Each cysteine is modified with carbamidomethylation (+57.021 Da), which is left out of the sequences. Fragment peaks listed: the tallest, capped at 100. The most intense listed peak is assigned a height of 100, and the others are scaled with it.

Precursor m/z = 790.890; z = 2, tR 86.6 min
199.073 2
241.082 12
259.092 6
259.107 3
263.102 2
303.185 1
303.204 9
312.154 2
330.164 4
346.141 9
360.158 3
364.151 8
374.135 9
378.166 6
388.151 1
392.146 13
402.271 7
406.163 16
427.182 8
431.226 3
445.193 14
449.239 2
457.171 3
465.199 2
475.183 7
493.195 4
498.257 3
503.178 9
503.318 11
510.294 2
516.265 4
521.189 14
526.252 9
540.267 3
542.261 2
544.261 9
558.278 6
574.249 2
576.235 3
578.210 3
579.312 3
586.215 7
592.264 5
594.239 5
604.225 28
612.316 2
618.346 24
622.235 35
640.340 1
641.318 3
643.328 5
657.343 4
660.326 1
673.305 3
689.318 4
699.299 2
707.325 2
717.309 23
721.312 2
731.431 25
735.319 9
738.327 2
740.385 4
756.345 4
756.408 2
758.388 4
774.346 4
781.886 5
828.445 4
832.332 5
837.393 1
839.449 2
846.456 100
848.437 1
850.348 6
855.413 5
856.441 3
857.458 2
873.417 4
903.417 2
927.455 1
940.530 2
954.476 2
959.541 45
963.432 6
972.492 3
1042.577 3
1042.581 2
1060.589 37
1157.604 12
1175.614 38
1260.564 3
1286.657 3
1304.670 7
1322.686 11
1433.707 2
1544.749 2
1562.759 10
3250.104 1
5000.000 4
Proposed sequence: [Acetyl]-SEFDTIDLDTVVGK
Est. probability: 99%
Other candidates: -
Chemical formula: C69H109N15O27
Share of listed intensity explained: 76%
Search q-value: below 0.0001
Order not shown by the fragments: S1-E2, V12-K14
Ion assignments:
846.456  y8
959.541  y9
1175.614  y11
1060.589  y10
622.235  b5
604.225  b5-H2O
731.431  y7
618.346  y6
717.309  b6-H2O
406.163  b3
521.189  b4
445.193  internal DTID
392.146  internal EFD
241.082  b2-H2O
1157.604  y11-H2O
503.318  y5
1322.686  y12
503.178  b4-H2O
374.135  internal EFD-H2O
735.319  b6
346.141  internal FDT-H2O
303.204  y3
364.151  internal FDT
1304.670  y12-H2O
402.271  y4
963.432  b8
378.166  a3
259.092  b2
850.348  b7
594.239  a5
832.332  b7-H2O
781.886  parent-H2O^2+
828.445  y8-H2O
493.195  a4
330.164  internal DTI
1260.564  b11-H2O
579.312  y11-H2O^2+
1042.577  y10-H2O
312.154  internal DTI-H2O
707.325  a6
263.102  internal FD
1433.707  y13-H2O
388.151  b3-H2O

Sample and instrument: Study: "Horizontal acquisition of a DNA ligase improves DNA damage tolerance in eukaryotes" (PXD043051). Sample source (organism): Adineta vaga. Conditions of this sample: material: whole animal soluble protein extract. Digest: trypsin. Measurements were performed with timsTOF Pro as the instrument.